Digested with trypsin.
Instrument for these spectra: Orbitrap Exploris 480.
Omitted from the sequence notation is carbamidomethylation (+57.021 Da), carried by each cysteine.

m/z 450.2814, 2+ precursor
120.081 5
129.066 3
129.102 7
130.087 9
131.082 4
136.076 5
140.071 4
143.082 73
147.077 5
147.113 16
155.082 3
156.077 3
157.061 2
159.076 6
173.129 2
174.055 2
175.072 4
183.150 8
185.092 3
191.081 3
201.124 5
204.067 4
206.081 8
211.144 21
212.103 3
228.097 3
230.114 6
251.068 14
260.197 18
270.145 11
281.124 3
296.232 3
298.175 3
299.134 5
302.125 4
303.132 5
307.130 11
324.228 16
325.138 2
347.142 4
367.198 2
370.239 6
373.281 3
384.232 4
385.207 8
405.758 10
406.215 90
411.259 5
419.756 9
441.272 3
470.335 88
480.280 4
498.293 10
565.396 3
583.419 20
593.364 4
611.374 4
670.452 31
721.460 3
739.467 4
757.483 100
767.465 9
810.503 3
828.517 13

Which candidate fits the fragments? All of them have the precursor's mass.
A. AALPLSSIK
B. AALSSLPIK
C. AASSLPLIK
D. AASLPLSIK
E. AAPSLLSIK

Option: C; peptide: AASSLPLIK. The matched b and y ions number 5 for A, 6 for B, 10 for C, 7 for D and 5 for E.

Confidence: 99%
Peaks accounted for: 129.102 y1-18, 130.087 y1-17, 131.082 int. AS-28, 143.082 b2, 147.077 int. SS-28, 147.113 y1, 157.061 int. SS-18, 159.076 int. AS, 173.129 int. SL-28, 175.072 int. SS, 183.150 int. LP-28, 201.124 int. SL, 211.144 int. LP, 212.103 b3-18, 230.114 b3, 260.197 y2, 298.175 int. SLP, 299.134 b4-18, 324.228 int. LPL, 370.239 y7-18^2+, 373.281 y3, 385.207 int. SSLP, 405.758 y8-18^2+, 411.259 int. SLPL, 441.272 prec-18^2+, 470.335 y4, 583.419 y5, 670.452 y6, 739.467 y7-18, 757.483 y7, 810.503 y8-18, 828.517 y8